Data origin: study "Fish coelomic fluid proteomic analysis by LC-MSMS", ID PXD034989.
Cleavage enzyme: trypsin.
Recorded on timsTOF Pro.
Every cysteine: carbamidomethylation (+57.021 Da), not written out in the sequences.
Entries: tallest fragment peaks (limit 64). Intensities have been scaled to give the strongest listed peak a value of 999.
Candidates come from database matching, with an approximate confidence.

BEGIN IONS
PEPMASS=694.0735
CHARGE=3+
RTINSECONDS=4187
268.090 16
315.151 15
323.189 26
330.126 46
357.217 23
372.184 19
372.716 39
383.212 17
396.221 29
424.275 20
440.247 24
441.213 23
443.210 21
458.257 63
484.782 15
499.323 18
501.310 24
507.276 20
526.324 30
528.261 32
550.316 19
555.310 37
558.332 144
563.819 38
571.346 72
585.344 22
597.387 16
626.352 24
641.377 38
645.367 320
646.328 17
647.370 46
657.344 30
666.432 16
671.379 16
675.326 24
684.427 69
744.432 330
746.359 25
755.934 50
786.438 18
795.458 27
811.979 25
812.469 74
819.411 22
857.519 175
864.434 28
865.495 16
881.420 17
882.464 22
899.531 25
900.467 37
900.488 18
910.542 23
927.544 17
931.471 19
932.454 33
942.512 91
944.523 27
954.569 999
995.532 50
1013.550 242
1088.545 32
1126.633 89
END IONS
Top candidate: IDKTIIEEAIPIVSGTKPR, probability 0.99
Modified residues: none
Chemical formula: C93H162N24O29
Precursor error: +2.3 ppm
Intensity explained: 75%
Backbone bonds with an ion: 12 of 18
From protein: Vitellogenin (LOC113039914, A0A6P6J2U4)
Position in protein: 743-761
Neutral mass: 2079.199 Da
Order not fixed by the main ion series: I1-K3, T16-R19
Peak assignments: y(4) = 501.310 | y(5) = 558.332 | y(6) = 645.367 | y(6)++ = 323.189 | y(7) = 744.432 | y(7)++ = 372.716 | y(8) = 857.519 | y(9) = 954.569 | y(15)++ = 811.979 | b(3) = 357.217 | b(4) = 458.257 | b(5) = 571.346 | b(6) = 684.427 | b(8) = 942.512 | b(9) = 1013.550 | b(9)++ = 507.276 | b(10) = 1126.633 | b(10)++ = 563.819 | b(4)-H2O = 440.247 | b(7)-H2O = 795.458 | b(9)-H2O = 995.532 | b(10)-NH3++ = 555.310 | EEA internal = 330.126 | IEEA internal = 443.210